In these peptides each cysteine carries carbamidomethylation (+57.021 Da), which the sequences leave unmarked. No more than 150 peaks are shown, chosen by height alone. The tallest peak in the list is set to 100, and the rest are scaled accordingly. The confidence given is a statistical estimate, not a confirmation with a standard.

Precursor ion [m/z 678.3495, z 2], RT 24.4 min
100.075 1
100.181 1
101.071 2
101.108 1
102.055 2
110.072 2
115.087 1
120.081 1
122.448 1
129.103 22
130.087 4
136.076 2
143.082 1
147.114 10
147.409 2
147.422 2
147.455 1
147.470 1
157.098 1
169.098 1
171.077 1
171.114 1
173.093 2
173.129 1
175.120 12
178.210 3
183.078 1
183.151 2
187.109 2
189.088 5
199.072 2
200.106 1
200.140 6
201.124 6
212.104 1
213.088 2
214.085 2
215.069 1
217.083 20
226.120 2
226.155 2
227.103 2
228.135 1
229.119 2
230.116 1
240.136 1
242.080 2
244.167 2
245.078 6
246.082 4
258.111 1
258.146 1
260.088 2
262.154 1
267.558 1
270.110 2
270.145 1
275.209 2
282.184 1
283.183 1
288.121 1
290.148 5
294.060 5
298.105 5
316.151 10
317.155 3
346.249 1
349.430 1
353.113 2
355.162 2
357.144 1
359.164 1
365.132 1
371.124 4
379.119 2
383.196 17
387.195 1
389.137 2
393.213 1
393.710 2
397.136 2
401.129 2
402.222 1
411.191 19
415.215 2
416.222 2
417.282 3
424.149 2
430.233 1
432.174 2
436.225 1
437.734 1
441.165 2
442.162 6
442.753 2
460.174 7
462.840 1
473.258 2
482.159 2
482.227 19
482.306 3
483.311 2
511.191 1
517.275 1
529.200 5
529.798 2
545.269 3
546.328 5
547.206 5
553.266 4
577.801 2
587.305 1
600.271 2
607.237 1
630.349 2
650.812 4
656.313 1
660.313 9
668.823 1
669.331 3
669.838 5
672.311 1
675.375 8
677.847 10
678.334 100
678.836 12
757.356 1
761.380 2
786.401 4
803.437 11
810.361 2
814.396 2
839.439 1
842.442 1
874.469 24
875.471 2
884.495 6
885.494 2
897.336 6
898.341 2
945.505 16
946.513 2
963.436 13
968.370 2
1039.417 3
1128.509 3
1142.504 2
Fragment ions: 874.469 is y8; 129.103 is y1-H2O; 411.191 is b4; 482.227 is b5; 383.196 is a4; 945.505 is y9; 803.437 is y7; 147.114 is y1; 675.375 is y6; 298.105 is b3; 546.328 is y5; 669.838 is parent-NH3²⁺; 553.266 is b6; 786.401 is y7-NH3; 130.087 is y1-NH3; 417.282 is y4; 473.258 is y9²⁺; 270.110 is a3; 529.798 is y10²⁺; 875.471 is y8 13C; 275.209 is y2; 810.361 is b8; 102.055 is a1; 946.513 is y9 13C; 173.093 is a2; 101.071 is imm(Q); 393.213 is y7-H2O²⁺; 183.078 is b2-H2O; 346.249 is y3; 437.734 is y8²⁺; 402.222 is y7²⁺; 101.108 is imm(K)
Likeliest peptide: EAD[Dehydrated]LAAQEEAAKK
Chance of being right: 0.60
Next best: E[Dehydrated]ADLAAQEEAAKK (0.30)

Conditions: The sample: run type: standard; material: synthetic tryptic peptide pool. Spectra were acquired by HCD fragmentation; the instrument was Orbitrap Fusion ETD. These are synthetic peptides, not a digest.